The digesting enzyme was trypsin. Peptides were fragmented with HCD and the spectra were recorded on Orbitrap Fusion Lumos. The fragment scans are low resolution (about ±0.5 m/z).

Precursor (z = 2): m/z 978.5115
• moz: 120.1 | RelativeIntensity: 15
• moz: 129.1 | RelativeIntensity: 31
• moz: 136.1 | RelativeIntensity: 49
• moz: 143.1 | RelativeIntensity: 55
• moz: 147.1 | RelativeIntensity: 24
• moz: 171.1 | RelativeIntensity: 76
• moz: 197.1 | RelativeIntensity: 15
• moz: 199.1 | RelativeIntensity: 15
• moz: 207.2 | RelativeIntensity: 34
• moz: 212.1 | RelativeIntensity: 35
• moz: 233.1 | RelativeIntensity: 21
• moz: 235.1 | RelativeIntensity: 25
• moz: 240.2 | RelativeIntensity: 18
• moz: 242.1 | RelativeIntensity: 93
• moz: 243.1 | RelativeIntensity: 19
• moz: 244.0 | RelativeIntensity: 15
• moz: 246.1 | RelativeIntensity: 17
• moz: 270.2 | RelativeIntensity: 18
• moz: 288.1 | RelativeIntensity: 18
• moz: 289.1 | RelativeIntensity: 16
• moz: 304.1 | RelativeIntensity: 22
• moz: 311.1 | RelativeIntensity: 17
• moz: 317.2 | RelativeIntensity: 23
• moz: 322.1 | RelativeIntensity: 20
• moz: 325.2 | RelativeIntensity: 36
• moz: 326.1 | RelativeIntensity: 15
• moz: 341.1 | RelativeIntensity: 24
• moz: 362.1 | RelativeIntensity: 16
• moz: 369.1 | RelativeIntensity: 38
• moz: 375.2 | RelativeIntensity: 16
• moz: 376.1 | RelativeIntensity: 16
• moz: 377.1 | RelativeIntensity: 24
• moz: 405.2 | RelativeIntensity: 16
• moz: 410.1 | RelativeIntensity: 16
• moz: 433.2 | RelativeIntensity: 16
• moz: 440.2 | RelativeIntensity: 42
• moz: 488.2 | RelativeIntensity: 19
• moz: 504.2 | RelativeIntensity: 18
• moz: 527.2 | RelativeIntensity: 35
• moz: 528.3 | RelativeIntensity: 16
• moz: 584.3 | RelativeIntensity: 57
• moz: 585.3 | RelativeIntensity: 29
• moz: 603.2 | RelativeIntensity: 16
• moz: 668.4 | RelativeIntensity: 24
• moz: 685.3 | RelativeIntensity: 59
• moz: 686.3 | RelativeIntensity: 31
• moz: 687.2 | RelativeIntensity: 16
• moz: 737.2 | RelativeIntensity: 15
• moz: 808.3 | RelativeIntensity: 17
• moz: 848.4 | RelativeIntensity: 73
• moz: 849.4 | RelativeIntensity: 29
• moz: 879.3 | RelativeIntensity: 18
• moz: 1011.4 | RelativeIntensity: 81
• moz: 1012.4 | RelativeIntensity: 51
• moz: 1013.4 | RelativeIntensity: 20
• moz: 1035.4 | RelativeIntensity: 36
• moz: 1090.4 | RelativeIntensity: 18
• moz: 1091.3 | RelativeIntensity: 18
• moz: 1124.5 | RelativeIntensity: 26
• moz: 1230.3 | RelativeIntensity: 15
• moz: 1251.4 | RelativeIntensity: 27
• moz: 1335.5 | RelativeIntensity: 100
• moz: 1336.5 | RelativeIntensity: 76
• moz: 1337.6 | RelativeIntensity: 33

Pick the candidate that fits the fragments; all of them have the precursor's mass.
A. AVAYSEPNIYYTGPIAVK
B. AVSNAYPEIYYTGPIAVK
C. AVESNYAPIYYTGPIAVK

A: AVAYSEPNIYYTGPIAVK. Tally of matched b and y ions: 14 for A, 10 for B and 10 for C.

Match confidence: near certain
Peak identities: 1335.5 (y12), 242.1 (b3), 1011.4 (y9), 171.1 (b2), 1336.5 (y12 iso1), 848.4 (y8), 685.3 (y7), 584.3 (y6), 143.1 (a2), 1012.4 (y9 iso1), 136.1 (immonium Y), 527.2 (y5), 686.3 (y7 iso1), 585.3 (y6 iso1), 849.4 (y8 iso1), 1124.5 (y10), 668.4 (y12²⁺), 377.1 (a4), 147.1 (y1), 317.2 (y3), 1090.4 (b10-H2O), 246.1 (y2), 528.3 (y5 iso1), 405.2 (b4), 603.2 (b6-H2O)